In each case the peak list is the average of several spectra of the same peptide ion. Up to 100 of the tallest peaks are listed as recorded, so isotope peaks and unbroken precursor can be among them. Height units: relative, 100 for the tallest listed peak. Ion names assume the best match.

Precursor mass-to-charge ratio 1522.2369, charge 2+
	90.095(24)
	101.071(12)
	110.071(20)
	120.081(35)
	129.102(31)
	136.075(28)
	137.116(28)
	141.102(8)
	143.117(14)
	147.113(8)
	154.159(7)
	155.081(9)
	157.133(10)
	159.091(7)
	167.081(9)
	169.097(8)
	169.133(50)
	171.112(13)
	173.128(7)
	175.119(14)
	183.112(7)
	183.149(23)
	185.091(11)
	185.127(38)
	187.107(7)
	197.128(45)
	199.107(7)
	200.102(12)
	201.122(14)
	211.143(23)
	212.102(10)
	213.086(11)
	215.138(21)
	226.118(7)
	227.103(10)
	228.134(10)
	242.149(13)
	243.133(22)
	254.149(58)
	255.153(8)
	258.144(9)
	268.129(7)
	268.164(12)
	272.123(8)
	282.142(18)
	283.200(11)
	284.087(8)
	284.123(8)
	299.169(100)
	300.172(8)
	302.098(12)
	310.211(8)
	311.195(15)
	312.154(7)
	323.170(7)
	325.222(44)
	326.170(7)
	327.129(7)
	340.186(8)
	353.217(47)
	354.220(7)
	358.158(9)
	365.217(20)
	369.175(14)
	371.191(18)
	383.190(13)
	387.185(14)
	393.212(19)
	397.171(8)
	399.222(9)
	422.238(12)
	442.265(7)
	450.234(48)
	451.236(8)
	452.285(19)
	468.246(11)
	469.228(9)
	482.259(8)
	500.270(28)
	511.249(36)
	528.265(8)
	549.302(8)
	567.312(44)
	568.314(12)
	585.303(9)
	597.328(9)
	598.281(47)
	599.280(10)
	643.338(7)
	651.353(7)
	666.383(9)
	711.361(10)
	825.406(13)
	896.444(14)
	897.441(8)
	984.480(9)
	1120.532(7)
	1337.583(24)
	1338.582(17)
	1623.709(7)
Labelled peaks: y1 +R(+10.01) 185.127 | y2 +N 299.169 | y4 +PD 511.249 | y5 +S 598.281 | y6 +I 711.361 | y7 +N 825.406 | y8 +A 896.444 | y10 +HS 1120.532 | y12 +GC(+57.02) 1337.583 | b2 +LE 243.133 | b3 +D 358.158 | b5 +GL 528.265 | y2-NH3 282.142 | b4-H2O 397.171 | a2 215.138 | a5 500.270 | PVG internal 254.149 | GLP internal 268.164 | EDG-H2O internal 284.087 | EDG internal 302.098 | LPV internal 310.211 | PDN internal 327.129 | PVGV internal 353.217 | GVVD internal 371.191 | DGLP internal 383.190 | VEGL internal 399.222 | PVGVV internal 452.285 | PVGVVD internal 567.312 | imm H 110.071 | PVG internal 13C 255.153 | y2 13C 300.172 | PVGV internal 13C 354.220 | PVGVVD internal 13C 568.314 | y5 13C 599.280 | y8 13C 897.441 | y12 13C 1338.582
Putative peptide: LEDGLPVGVVDVVEGLDGC(+57.02)HSANISPDNR(+10.01)
Certainty: 90%
Next best: n/a
PTMs: carbamidomethylation on C19 and a heavy SILAC label on R29 | Elemental formula: C121[13C]6H205N33[15N]4O47S | Bond coverage: 12 of 28 | Taxon: Escherichia coli

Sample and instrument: The sample was sourced from Escherichia coli. Note that fragmentation was by HCD.